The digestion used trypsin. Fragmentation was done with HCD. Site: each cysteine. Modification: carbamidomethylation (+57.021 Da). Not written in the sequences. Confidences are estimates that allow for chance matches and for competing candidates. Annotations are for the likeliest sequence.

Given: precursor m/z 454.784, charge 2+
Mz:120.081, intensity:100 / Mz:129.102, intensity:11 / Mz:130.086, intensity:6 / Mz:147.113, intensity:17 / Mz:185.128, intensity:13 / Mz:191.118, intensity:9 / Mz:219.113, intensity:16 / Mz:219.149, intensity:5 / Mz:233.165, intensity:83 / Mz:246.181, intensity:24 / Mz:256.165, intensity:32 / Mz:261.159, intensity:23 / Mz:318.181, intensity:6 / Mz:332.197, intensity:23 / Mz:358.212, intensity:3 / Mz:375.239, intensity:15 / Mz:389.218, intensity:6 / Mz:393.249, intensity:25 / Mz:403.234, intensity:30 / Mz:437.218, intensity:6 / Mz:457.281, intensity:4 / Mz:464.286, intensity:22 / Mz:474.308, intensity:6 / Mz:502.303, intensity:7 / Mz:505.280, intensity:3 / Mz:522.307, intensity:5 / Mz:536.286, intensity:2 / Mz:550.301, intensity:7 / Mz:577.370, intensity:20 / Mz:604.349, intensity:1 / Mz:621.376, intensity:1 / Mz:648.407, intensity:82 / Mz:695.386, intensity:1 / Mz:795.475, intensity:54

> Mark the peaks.
147.113,y1
246.181,y2
393.249,y3
464.286,y4
577.370,y5
648.407,y6
795.475,y7
261.159,b2
332.197,b3
129.102,y1-18
130.086,y1-17
375.239,y3-18
233.165,a2
185.128,int. AL
191.118,int. FA-28
219.113,int. FA
256.165,int. ALA
318.181,int. AFV
403.234,int. FALA
120.081,imm F

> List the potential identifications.
IFALAFVK, secure, 99%

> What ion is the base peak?
Peak m/z 120.081 -> imm F: the immonium ion of phenylalanine.

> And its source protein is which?
Dedicator of cytokinesis protein 1 (DOCK1, Q14185), residues 528 to 535.